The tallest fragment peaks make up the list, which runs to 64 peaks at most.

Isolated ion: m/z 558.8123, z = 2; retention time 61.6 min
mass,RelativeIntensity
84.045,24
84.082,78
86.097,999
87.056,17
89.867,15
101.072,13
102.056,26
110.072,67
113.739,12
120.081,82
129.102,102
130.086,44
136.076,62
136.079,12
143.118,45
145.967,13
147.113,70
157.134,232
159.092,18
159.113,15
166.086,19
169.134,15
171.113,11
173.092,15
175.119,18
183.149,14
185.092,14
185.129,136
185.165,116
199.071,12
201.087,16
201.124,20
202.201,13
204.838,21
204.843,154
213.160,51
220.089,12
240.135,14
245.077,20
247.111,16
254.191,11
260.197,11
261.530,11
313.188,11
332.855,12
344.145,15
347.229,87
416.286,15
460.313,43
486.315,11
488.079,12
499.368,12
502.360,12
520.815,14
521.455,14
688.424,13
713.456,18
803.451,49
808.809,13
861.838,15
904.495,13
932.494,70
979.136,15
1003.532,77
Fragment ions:
| m/z | ion |
|---|---|
| 147.11 | y1 |
| 260.20 | y2 |
| 347.23 | y3 |
| 460.31 | y4 |
| 688.42 | y6 |
| 803.45 | y7 |
| 932.49 | y8 |
| 1003.53 | y9 |
| 185.13 | b2 |
| 129.10 | y1-H2O |
| 130.09 | y1-NH3 |
| 157.13 | a2 |
| 173.09 | int(AE-CO) |
| 185.17 | int(VL-CO) |
| 201.09 | int(AE) |
| 201.12 | int(LS) |
| 213.16 | int(VL) |
| 245.08 | int(ED) |
| 344.15 | int(DEV) |
| 84.05 | E-H2O immonium |
| 84.08 | K-NH3 immonium |
| 86.10 | L/I immonium |
| 102.06 | E immonium |
ID: IAEDEVLSLK (almost certain)
PTMs: none
Formula: C49H85N11O18
Theoretical neutral mass: 1115.6074 Da
Share of listed intensity explained: 72%
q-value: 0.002

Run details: The peptides result from digestion with trypsin. Instrument = Q Exactive.